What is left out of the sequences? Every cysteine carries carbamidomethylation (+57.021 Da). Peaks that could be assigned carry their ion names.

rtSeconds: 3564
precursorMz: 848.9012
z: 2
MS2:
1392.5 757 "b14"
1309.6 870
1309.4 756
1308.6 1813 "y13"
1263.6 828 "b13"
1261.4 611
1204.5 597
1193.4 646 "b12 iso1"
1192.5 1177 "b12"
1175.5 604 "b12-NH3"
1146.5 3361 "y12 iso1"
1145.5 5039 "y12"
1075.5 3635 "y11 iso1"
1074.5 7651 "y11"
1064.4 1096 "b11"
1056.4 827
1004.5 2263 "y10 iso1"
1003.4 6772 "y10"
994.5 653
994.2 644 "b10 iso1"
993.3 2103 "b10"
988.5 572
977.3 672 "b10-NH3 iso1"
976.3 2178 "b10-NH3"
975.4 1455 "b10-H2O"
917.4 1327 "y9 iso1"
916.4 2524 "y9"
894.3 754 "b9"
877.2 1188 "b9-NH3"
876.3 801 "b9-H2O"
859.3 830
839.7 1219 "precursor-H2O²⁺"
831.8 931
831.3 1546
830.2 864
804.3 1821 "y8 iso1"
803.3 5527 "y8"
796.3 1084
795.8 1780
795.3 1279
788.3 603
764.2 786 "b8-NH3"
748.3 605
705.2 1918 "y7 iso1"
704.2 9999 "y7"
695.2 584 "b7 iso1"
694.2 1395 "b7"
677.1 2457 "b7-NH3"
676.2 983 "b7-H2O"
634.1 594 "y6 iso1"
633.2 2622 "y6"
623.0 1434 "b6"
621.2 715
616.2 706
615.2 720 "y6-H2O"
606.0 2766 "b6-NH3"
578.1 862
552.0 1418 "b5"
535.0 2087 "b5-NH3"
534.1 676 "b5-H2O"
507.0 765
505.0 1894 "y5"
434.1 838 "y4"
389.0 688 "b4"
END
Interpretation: CGGNYAASLVAQAEASK - 99%
Mods: only the fixed ones
Chemical formula: C70H113N21O26S
Intensity explained: 84%
Precursor neutral mass: 1695.788 Da

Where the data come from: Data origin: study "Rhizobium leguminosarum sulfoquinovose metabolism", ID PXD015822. This sample is of Rhizobium cf. leguminosarum origin. Sample conditions: material: whole cell lysate; treatment: sulfoquinovose. Peptides were generated by digestion with trypsin. How were the spectra acquired? On LTQ Orbitrap Elite, using CID. The fragment scans are low resolution (about ±0.5 m/z).